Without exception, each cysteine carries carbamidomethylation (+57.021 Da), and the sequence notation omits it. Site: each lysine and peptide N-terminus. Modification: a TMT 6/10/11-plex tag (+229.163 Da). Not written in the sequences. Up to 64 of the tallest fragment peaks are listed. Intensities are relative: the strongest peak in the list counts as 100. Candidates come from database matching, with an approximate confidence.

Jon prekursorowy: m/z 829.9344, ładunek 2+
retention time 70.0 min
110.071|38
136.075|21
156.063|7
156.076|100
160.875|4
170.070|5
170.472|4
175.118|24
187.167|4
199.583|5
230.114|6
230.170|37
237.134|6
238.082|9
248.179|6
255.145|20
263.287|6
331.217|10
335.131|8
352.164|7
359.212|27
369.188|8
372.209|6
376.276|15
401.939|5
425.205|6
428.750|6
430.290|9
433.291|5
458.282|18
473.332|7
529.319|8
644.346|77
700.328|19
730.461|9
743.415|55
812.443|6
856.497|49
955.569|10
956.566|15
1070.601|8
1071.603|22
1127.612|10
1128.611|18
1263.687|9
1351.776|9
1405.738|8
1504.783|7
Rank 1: EVADVLVDGYNVH
How sure: very strong
Mods: only the fixed ones
Precursor mass error: +1.7 ppm
Matched intensity: 67%
Bond coverage: 12 of 12
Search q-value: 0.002
Observed mass: 1657.854 Da
Specificity: one end was not made by the enzyme
Residues the ladder does not order: none
Fragment ions: 110.071 immonium H | 136.075 immonium Y | 156.076 y1 | 230.170 whole tag | 237.134 y2-H2O | 255.145 y2 | 331.217 a1 | 352.164 y3-NH3 | 359.212 b1 | 369.188 y3 | 430.290 a2 | 458.282 b2 | 529.319 b3 | 644.346 b4 | 743.415 b5 | 856.497 b6 | 955.569 b7 | 1070.601 b8 | 1127.612 b9

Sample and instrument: Species in the dataset: Homo sapiens and Mus musculus. Recorded for this sample: method: TMT isobaric labelling, high pH reversed-phase fractionation, nanoLC-MS/MS DDA; fraction: fraction 7. Digestion protease: trypsin. Note that fragmentation was by HCD.